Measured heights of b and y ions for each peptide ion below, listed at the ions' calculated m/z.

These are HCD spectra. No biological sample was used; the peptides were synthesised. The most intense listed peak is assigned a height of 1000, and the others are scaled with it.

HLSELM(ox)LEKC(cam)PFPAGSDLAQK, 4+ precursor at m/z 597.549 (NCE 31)
#1 picco 629.302 int. 1000 (b_10^2)
#2 picco 886.463 int. 661 (y_9)
#3 picco 718.373 int. 509 (y_7)
#4 picco 443.735 int. 471 (y_9^2)
#5 picco 789.410 int. 314 (y_8)
#6 picco 251.150 int. 289 (b_2)
#7 picco 751.363 int. 286 (b_12^2)
#8 picco 147.113 int. 241 (y_1)
#9 picco 580.309 int. 138 (b_5)
#10 picco 677.828 int. 127 (b_11^2)
#11 picco 727.344 int. 112 (b_6)
#12 picco 969.471 int. 108 (b_8)
#13 picco 661.352 int. 97 (y_6)
#14 picco 364.176 int. 82 (b_6^2)
#15 picco 275.171 int. 65 (y_2)
#16 picco 565.796 int. 63 (y_11^2)
#17 picco 459.293 int. 62 (y_4)
#18 picco 346.208 int. 59 (y_3)
#19 picco 574.320 int. 56 (y_5)
#20 picco 338.182 int. 37 (b_3)

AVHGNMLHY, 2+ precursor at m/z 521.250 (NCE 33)
#1 picco 436.198 int. 1000 (y_7^2)
#2 picco 319.140 int. 655 (y_2)
#3 picco 734.329 int. 399 (y_6)
#4 picco 723.361 int. 321 (b_7)
#5 picco 610.277 int. 285 (b_6)
#6 picco 308.172 int. 229 (b_3)
#7 picco 871.388 int. 191 (y_7)
#8 picco 182.081 int. 102 (y_1)
#9 picco 430.713 int. 81 (b_8^2)
#10 picco 479.236 int. 75 (b_5)
#11 picco 485.732 int. 68 (y_8^2)
#12 picco 432.224 int. 54 (y_3)
#13 picco 677.308 int. 49 (y_5)
#14 picco 171.113 int. 44 (b_2)
#15 picco 365.193 int. 39 (b_4)
#16 picco 563.265 int. 34 (y_4)
#17 picco 860.420 int. 12 (b_8)
#18 picco 305.642 int. 9 (b_6^2)
#19 picco 970.456 int. 7 (y_8)

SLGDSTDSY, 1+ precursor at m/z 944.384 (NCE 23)
#1 picco 676.278 int. 1000 (b_7)
#2 picco 744.268 int. 828 (y_7)
#3 picco 763.310 int. 786 (b_8)
#4 picco 460.204 int. 296 (b_5)
#5 picco 572.220 int. 290 (y_5)
#6 picco 561.251 int. 261 (b_6)
#7 picco 373.172 int. 248 (b_4)
#8 picco 485.188 int. 172 (y_4)
#9 picco 687.247 int. 92 (y_6)
#10 picco 201.123 int. 87 (b_2)
#11 picco 269.113 int. 77 (y_2)
#12 picco 384.140 int. 61 (y_3)
#13 picco 857.352 int. 51 (y_8)
#14 picco 258.145 int. 24 (b_3)
#15 picco 182.081 int. 11 (y_1)

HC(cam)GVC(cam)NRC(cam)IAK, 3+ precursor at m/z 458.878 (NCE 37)
#1 picco 298.097 int. 1000 (b_2)
#2 picco 522.700 int. 756 (b_8^2)
#3 picco 147.113 int. 705 (y_1)
#4 picco 442.684 int. 422 (b_7^2)
#5 picco 454.187 int. 404 (b_4)
#6 picco 218.150 int. 384 (y_2)
#7 picco 355.118 int. 348 (b_3)
#8 picco 921.439 int. 285 (y_7)
#9 picco 579.242 int. 169 (b_9^2)
#10 picco 619.284 int. 74 (y_10^2)
#11 picco 614.217 int. 70 (b_5)
#12 picco 539.268 int. 66 (y_9^2)
#13 picco 761.409 int. 60 (y_6)
#14 picco 461.223 int. 44 (y_7^2)

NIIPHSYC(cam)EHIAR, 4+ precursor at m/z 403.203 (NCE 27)
#1 picco 423.865 int. 1000 (y_10^3)
#2 picco 391.514 int. 409 (y_9^3)
#3 picco 518.237 int. 304 (y_8^2)
#4 picco 586.767 int. 195 (y_9^2)
#5 picco 417.857 int. 187 (b_10^3)
#6 picco 461.559 int. 83 (y_11^3)
#7 picco 359.240 int. 82 (y_3)
#8 picco 635.293 int. 72 (y_10^2)
#9 picco 393.190 int. 63 (y_6^2)
#10 picco 246.156 int. 60 (y_2)
#11 picco 474.721 int. 59 (y_7^2)
#12 picco 496.299 int. 54 (y_4)
#13 picco 1035.468 int. 53 (y_8)
#14 picco 785.372 int. 47 (y_6)
#15 picco 175.119 int. 40 (y_1)
#16 picco 248.653 int. 37 (y_4^2)
#17 picco 625.342 int. 33 (y_5)
#18 picco 455.552 int. 28 (b_11^3)
#19 picco 948.436 int. 28 (y_7)
#20 picco 228.134 int. 22 (b_2)